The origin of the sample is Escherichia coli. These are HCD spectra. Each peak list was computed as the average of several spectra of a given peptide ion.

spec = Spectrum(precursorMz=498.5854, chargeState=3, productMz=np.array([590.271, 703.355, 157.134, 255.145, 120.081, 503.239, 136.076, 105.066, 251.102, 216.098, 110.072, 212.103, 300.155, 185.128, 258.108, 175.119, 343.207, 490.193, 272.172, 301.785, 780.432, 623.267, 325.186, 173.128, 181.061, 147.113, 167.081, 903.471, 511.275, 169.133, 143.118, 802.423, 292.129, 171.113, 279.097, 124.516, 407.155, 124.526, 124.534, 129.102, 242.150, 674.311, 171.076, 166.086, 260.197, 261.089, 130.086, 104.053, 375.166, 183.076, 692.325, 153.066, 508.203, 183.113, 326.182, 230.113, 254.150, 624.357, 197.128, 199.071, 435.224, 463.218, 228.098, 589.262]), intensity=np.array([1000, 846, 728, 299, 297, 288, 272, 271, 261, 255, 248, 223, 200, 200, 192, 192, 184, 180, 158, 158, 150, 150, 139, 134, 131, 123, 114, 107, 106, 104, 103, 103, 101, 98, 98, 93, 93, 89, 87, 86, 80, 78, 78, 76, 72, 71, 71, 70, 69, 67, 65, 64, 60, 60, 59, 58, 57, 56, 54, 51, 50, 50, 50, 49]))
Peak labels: y1 175.12, y2 272.17, y3 343.21, y4 503.24, y5 590.27, y6 703.36, y7 802.42, y8 903.47, b2 185.13, b3 300.16, b4 463.22, b6 692.33, y2-NH3 255.15, y3-NH3 326.18, b6-H2O 674.31, a2 157.13, a4 435.22, int. QT-H2O 212.10, int. QT 230.11, int. DY-CO 251.10, int. DY 279.10, int. YQ 292.13, int. DYQ 407.16, int. DYQT 508.20, immonium Y 136.08
Candidate: AIDYQTVISC[+57.0215]APR
Chance of being right: 99%
Lower-ranked matches: -
Theoretical neutral mass: 1492.7344 Da
Share of listed intensity explained: 57%
Species: Escherichia coli
Order not fixed by the main ion series: A1-I2